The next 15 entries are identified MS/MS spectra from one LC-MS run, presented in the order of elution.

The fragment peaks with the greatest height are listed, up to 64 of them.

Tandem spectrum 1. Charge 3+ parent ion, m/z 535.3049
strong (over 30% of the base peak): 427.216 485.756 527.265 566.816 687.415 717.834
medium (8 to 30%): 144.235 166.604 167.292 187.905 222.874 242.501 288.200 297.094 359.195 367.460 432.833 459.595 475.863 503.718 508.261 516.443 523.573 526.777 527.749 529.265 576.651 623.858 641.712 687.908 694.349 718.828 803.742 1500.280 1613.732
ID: TEKLVTSKGDKELR (prob. 90%)
Modified residues: none | Bonds covered: 4 of 13 | Protein's organism: Homo sapiens
Interpreted peaks:
288.200: y2 +LR
566.816: y10²⁺
687.415: y12²⁺ +KL
359.195: b3 +TEK

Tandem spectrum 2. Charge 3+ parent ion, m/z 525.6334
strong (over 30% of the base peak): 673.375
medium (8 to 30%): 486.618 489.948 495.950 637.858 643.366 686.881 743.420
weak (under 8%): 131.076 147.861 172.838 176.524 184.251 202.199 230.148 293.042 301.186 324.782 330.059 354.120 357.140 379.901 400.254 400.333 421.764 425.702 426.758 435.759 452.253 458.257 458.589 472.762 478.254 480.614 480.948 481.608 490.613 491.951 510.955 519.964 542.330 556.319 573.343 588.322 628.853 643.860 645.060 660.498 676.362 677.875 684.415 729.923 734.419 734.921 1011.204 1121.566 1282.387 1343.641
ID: TKAVAASKERSGVSLA (prob. 90%)
Modified residues: none | Bonds covered: 8 of 15
Interpreted peaks:
588.322: y12²⁺
637.858: y13²⁺ +V
673.375: y14²⁺ +A
491.951: y15³⁺ +K
230.148: b2 +TK
301.186: b3 +A
400.254: b4 +V
542.330: b6 +AA
643.366: b13²⁺
686.881: b14²⁺ +S
743.420: b15²⁺ +L
628.853: y13-H2O²⁺
556.319: b11-H2O²⁺
677.875: b14-H2O²⁺
734.419: b15-H2O²⁺
519.964: parent-NH3³⁺
734.921: b15-H2O²⁺ isotope

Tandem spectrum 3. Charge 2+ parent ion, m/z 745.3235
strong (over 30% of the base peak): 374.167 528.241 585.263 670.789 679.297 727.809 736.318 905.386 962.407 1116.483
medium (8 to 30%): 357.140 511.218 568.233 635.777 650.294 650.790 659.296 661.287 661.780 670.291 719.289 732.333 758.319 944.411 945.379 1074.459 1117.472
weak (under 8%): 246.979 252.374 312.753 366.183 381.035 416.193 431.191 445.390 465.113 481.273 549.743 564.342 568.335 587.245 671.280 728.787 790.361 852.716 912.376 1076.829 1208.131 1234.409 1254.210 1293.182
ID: GDSRGGGGNFGPGPGSN (prob. 99%)
Modified residues: none | Bonds covered: 9 of 16 | Protein's organism: Homo sapiens
Interpreted peaks:
374.167: y4
431.191: y5 +G
528.241: y6 +P
585.263: y7 +G
732.333: y8 +F
1074.459: y13
659.296: y15²⁺ +SR
416.193: b4
758.319: b9
905.386: b10 +F
962.407: b11 +G
1116.483: b13 +PG
635.777: b15²⁺ +PG
679.297: b16²⁺ +S
357.140: y4-NH3
511.218: y6-NH3
568.233: y7-NH3
650.294: y15-H2O²⁺
650.790: y15-NH3²⁺
945.379: b11-NH3
549.743: b13-H2O²⁺
670.291: b16-H2O²⁺
670.789: b16-NH3²⁺
736.318: parent-H2O²⁺

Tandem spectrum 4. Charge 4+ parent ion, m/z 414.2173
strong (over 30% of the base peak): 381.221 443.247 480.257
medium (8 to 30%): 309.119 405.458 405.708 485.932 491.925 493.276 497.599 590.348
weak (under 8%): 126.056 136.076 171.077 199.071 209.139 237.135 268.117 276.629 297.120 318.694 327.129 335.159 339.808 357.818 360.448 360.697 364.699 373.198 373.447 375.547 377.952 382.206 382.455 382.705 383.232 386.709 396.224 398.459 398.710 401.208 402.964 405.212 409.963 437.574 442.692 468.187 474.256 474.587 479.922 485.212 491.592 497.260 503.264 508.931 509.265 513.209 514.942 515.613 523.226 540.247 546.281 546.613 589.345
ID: (-17.03)-QSQWRGYKQKKAY (prob. 99%)
Modified residues: cyclisation to pyroglutamate on the N-terminus | Bonds covered: 7 of 12 | Protein's organism: Homo sapiens
Interpreted peaks:
383.232: y6²⁺
493.276: y8²⁺ +GY
443.247: y10³⁺ +WR
485.932: y11³⁺ +Q
364.699: y11⁴⁺
514.942: y12³⁺ +S
199.071: b2 +(-17.03)-QS
327.129: b3 +Q
513.209: b4 +W
335.159: b5²⁺ +R
491.592: b12³⁺
309.119: b3-H2O
171.077: a2
485.212: a4
409.963: parent-NH3⁴⁺
136.076: immonium Y

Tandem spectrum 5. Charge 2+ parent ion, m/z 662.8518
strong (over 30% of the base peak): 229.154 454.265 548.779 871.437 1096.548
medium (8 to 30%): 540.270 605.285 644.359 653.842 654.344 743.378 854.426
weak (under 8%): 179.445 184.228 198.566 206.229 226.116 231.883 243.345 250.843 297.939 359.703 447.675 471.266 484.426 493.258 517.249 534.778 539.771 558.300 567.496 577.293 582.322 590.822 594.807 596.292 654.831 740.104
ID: SGIGRSGQQPQPL (prob. 99%)
Modified residues: none | Bonds covered: 6 of 12 | Protein's organism: Homo sapiens
Interpreted peaks:
229.154: y2 +PL
454.265: y4 +PQ
582.322: y5 +Q
854.426: y8 +SGQ
590.822: y11²⁺ +IGR
471.266: b5
558.300: b6 +S
743.378: b8 +GQ
871.437: b9 +Q
1096.548: b11 +PQ
548.779: b11²⁺
539.771: b11-H2O²⁺
653.842: parent-H2O²⁺
654.344: parent-NH3²⁺
226.116: QP internal

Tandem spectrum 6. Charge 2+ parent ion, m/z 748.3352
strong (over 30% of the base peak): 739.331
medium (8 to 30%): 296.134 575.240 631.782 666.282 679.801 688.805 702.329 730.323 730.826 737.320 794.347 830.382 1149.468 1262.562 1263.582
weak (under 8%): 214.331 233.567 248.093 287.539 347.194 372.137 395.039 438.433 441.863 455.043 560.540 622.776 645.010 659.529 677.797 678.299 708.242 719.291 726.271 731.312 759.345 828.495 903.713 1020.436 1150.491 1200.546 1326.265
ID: HGTPGSEAGPEELNT (prob. 99%)
Modified residues: none | Bonds covered: 8 of 14 | Protein's organism: Homo sapiens
Interpreted peaks:
347.194: y3 +LNT
702.329: y6 +PEE
759.345: y7 +G
830.382: y8 +A
1200.546: y12
296.134: b3 +HGT
666.282: b7
737.320: b8 +A
794.347: b9 +G
1020.436: b11 +PE
1149.468: b12 +E
575.240: b12²⁺
1262.562: b13 +L
631.782: b13²⁺
688.805: b14²⁺ +N
622.776: b13-H2O²⁺
679.801: b14-H2O²⁺
739.331: parent-H2O²⁺

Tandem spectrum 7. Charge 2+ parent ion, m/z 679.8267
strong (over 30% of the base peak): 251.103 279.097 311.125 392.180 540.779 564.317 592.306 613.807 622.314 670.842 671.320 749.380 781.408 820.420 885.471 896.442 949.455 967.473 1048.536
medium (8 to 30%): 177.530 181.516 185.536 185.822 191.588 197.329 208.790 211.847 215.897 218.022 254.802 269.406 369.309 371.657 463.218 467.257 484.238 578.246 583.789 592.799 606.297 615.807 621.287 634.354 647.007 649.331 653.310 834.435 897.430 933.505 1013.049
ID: DYIADKKDVYE (prob. 99%)
Modified residues: none | Bonds covered: 10 of 10 | Protein's organism: Homo sapiens
Interpreted peaks:
311.125: y2 +YE
653.310: y5 +KDV
781.408: y6 +K
896.442: y7 +D
967.473: y8 +A
484.238: y8²⁺
540.779: y9²⁺ +I
622.314: y10²⁺ +Y
279.097: b2 +DY
392.180: b3 +I
463.218: b4 +A
578.246: b5 +D
834.435: b7 +KK
949.455: b8 +D
1048.536: b9 +V
606.297: b10²⁺ +Y
613.807: y10-NH3²⁺
251.103: a2
671.320: parent-NH3²⁺

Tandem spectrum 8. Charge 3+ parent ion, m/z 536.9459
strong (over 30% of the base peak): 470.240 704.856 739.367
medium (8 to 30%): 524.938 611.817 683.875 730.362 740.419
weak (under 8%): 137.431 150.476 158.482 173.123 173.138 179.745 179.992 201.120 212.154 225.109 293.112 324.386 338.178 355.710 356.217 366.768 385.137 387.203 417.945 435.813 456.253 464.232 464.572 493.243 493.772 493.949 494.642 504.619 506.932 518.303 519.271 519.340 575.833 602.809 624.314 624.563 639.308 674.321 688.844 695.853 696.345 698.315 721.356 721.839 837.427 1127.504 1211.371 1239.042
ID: SLWEQKGGSKTSSTI (prob. 90%)
Modified residues: none | Bonds covered: 5 of 14 | Protein's organism: Homo sapiens
Interpreted peaks:
837.427: y9
611.817: y12²⁺ +EQK
704.856: y13²⁺ +W
470.240: y13³⁺
201.120: b2 +SL
387.203: b3 +W
688.844: b13²⁺
739.367: b14²⁺ +T
602.809: y12-H2O²⁺
695.853: y13-H2O²⁺
696.345: y13-NH3²⁺
730.362: b14-H2O²⁺

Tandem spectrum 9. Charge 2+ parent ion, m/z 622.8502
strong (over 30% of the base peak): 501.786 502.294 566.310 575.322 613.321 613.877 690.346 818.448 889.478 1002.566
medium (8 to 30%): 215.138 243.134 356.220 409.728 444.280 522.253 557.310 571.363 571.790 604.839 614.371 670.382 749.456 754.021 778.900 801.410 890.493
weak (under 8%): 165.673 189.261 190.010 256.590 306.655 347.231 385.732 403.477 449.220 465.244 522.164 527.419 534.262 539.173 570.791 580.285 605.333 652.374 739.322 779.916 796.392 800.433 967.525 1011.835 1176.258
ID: IELAKDMPSLK (prob. 99%)
Modified residues: none | Bonds covered: 8 of 10 | Protein's organism: Homo sapiens
Interpreted peaks:
347.231: y3 +SLK
444.280: y4 +P
575.322: y5 +M
690.346: y6 +D
818.448: y7 +K
409.728: y7²⁺
889.478: y8 +A
1002.566: y9 +L
501.786: y9²⁺
566.310: y10²⁺ +E
243.134: b2 +IE
356.220: b3 +L
670.382: b6 +AKD
801.410: b7 +M
557.310: y5-H2O
800.433: y7-H2O
652.374: b6-H2O
215.138: a2

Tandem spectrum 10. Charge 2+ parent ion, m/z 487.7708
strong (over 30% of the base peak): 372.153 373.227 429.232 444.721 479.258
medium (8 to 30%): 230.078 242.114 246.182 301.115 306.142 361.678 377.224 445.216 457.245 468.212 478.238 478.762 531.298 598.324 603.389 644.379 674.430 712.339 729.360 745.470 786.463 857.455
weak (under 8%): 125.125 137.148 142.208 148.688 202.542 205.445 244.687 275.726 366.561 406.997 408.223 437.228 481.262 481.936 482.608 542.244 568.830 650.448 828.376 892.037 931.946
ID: DNAAIIMKV (prob. 99%)
Modified residues: none | Bonds covered: 6 of 8 | Protein's organism: Homo sapiens
Interpreted peaks:
246.182: y2 +KV
377.224: y3 +M
603.389: y5 +II
674.430: y6 +A
745.470: y7 +A
230.078: b2 +DN
301.115: b3 +A
372.153: b4 +A
598.324: b6 +II
729.360: b7 +M
857.455: b8 +K
429.232: b8²⁺
468.212: b5-NH3
712.339: b7-NH3
478.762: parent-H2O²⁺
479.258: parent-NH3²⁺
373.227: IMK internal

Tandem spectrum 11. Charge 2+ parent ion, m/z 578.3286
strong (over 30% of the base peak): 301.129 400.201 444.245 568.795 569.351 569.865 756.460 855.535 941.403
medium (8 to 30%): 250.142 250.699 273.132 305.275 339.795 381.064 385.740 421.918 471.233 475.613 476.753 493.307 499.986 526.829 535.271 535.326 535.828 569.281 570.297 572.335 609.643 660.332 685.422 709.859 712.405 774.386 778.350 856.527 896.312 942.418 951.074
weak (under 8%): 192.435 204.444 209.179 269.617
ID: NWVALKPSQI (prob. 99%)
Modified residues: none | Bonds covered: 5 of 9 | Protein's organism: Homo sapiens
Interpreted peaks:
444.245: y4
572.335: y5 +K
685.422: y6 +L
756.460: y7 +A
855.535: y8 +V
301.129: b2 +NW
400.201: b3 +V
471.233: b4 +A
712.405: b6 +LK
273.132: a2

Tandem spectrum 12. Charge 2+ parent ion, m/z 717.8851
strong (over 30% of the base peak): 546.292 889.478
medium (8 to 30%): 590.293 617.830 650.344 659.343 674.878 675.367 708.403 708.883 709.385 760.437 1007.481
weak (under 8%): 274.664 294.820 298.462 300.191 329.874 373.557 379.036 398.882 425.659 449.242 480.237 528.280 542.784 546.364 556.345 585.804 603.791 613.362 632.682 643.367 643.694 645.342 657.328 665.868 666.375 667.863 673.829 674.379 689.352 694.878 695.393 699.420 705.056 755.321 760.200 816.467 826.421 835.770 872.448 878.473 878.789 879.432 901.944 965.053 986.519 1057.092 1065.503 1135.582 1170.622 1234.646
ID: TVVKQGFEPPSFV (prob. 99%)
Modified residues: none | Bonds covered: 10 of 12
Interpreted peaks:
449.242: y4
546.292: y5 +P
879.432: y8 +GFE
1007.481: y9 +Q
1135.582: y10 +K
1234.646: y11 +V
617.830: y11²⁺
300.191: b3 +TVV
556.345: b5 +KQ
613.362: b6 +G
760.437: b7 +F
889.478: b8 +E
986.519: b9 +P
1170.622: b11 +PS
585.804: b11²⁺
659.343: b12²⁺ +F
528.280: y5-H2O
657.328: y6-H2O
872.448: b8-NH3
650.344: b12-H2O²⁺
708.883: parent-H2O²⁺
709.385: parent-NH3²⁺

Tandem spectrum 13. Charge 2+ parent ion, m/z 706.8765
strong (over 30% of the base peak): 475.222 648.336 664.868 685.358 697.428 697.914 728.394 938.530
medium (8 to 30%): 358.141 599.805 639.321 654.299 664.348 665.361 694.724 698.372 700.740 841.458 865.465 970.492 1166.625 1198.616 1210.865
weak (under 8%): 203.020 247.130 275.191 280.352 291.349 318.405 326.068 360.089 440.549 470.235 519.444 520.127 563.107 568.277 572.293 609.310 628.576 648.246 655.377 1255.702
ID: TLEVERPLPMEV (prob. 99%)
Modified residues: none | Bonds covered: 6 of 11 | Protein's organism: Homo sapiens
Interpreted peaks:
247.130: y2 +EV
475.222: y4 +PM
685.358: y6 +PL
841.458: y7 +R
1198.616: y10 +EVE
599.805: y10²⁺
572.293: b5
728.394: b6 +R
938.530: b8 +PL
1166.625: b10 +PM
648.336: b11²⁺ +E
358.141: PME internal
568.277: PLPME internal

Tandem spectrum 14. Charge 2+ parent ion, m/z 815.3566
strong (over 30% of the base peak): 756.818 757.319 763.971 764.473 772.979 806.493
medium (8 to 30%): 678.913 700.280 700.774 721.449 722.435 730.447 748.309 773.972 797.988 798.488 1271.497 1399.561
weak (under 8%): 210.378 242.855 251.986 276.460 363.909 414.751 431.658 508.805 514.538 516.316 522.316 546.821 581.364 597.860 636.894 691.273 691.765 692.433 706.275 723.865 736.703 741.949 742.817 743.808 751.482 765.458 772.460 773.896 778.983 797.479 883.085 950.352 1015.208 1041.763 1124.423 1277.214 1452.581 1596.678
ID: YFHEEDESSFQLV (prob. 99%)
Modified residues: none | Bonds covered: 6 of 12 | Protein's organism: Homo sapiens
Interpreted peaks:
706.275: b5
950.352: b7 +DE
1124.423: b9 +SS
1271.497: b10 +F
1399.561: b11 +Q
700.280: b11²⁺
756.818: b12²⁺ +L
691.273: b11-H2O²⁺
691.765: b11-NH3²⁺
748.309: b12-NH3²⁺
757.319: b12²⁺ isotope

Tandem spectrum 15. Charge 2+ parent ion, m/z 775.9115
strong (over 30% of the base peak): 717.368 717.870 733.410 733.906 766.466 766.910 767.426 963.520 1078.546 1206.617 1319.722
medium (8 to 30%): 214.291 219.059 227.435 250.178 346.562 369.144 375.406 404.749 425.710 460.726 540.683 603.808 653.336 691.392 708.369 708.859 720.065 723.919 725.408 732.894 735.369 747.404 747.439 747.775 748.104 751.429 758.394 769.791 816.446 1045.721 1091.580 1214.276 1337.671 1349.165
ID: SSITASLRFDGALNV (prob. 99%)
Modified residues: none | Bonds covered: 6 of 14
Interpreted peaks:
735.369: y7
1091.580: y10 +SLR
816.446: b8
963.520: b9 +F
1078.546: b10 +D
1206.617: b12 +GA
603.808: b12²⁺
717.368: b14²⁺ +LN
708.369: b14-H2O²⁺
708.859: b14-NH3²⁺
766.910: parent-H2O²⁺
717.870: b14²⁺ isotope

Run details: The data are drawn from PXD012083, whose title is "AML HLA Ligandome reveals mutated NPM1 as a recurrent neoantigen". Sample source (organism): Homo sapiens. The spectra come from peptides that were not subjected to protease digestion. Ions fragmented via CID.